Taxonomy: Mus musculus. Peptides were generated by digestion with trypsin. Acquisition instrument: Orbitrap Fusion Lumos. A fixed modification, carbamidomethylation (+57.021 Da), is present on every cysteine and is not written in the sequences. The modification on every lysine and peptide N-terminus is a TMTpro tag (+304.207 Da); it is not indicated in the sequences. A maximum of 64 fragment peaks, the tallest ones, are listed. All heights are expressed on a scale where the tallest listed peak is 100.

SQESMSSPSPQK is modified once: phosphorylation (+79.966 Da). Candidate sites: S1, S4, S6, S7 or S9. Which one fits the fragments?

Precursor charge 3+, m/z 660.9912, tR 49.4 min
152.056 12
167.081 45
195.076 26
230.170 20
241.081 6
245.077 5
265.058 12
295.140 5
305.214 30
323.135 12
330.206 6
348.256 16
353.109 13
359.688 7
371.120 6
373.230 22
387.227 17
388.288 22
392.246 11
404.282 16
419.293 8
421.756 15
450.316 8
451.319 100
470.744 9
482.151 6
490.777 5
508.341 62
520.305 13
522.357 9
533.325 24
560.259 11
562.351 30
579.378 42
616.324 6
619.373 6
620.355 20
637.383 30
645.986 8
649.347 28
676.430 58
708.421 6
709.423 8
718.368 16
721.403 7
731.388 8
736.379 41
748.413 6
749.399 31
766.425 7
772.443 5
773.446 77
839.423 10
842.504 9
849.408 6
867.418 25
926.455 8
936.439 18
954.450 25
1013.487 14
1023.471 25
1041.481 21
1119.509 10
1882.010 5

For y5++ at 470.744 and b7 at 1041.481, S9 gives a match and placement on S7 gives none. On the basis of y5++ at 470.744, b6 at 954.450 and b7 at 1041.481, the site that fits is S9, not S6. S9, not S4, is consistent with b4 at 736.379, b5 at 867.418 and b6 at 954.450. It is on S9, making the peptide SQESMSSPS(+79.97)PQK.

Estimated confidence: very high
Annotation:
  451.319 y1
  676.430 y3
  579.378 y2
  736.379 b4
  562.351 y2-NH3
  305.214 intact tag
  649.347 b3
  1023.471 b7-H2O
  954.450 b6
  867.418 b5
  373.230 y4-H3PO4++
  1041.481 b7
  936.439 b6-H2O
  718.368 b4-H2O
  421.756 y5-H3PO4++
  1013.487 a7
  520.305 b2
  265.058 internal PS(+79.97)
  392.246 b1
  839.423 a5
  470.744 y5++
  842.504 y5-H3PO4
  926.455 a6
  849.408 b5-H2O
  330.206 y3-NH3++